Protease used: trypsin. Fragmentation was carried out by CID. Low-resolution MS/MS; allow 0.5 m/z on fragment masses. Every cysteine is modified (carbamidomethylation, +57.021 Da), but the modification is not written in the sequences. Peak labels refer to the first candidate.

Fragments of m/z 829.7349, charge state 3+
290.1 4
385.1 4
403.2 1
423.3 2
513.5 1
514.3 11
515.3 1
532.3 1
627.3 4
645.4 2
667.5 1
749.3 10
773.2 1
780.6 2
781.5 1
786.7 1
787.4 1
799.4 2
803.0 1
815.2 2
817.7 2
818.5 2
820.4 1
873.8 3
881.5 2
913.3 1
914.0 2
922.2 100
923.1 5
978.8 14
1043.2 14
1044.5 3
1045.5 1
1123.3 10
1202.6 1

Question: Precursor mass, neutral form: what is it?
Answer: The m/z less the proton mass (1.00728), all multiplied by 3, is 2486.183 Da.

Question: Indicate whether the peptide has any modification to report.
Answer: The answer is no.

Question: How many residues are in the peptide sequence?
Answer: 20 residues in total.

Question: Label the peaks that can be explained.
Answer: y15++ = 922.2, y16++ = 978.8, y17++ = 1043.2, b4-H2O+ = 514.3, y18+++ = 749.3, y18++ = 1123.3, b5-H2O+ = 627.3, b3-H2O+ = 385.1, y8+ = 1044.5, y14++ = 873.8, b5+ = 645.4, y6+ = 780.6, b4-H2O+ M+1 = 515.3, y8+ M+1 = 1045.5, b3+ = 403.2, b4+ = 532.3, y6+ M+1 = 781.5

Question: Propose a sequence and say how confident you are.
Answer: ELCELPSNWRSAYTLDEYLK
Confidence: 99%

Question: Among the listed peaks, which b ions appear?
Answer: b3, b4 and b5.

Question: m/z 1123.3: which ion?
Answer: The ion y18++ accounts for m/z 1123.3: the last 18 residues (CELPSNWRSAYTLDEYLK), charge 2+.

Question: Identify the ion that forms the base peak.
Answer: The peak at m/z 922.2 belongs to y15++, i.e. the last 15 residues (PSNWRSAYTLDEYLK), charge 2+.

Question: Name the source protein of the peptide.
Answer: Carbamoyl phosphate synthase pyrimidine-specific small chain (pyrAA, P25993), residues 82 to 101.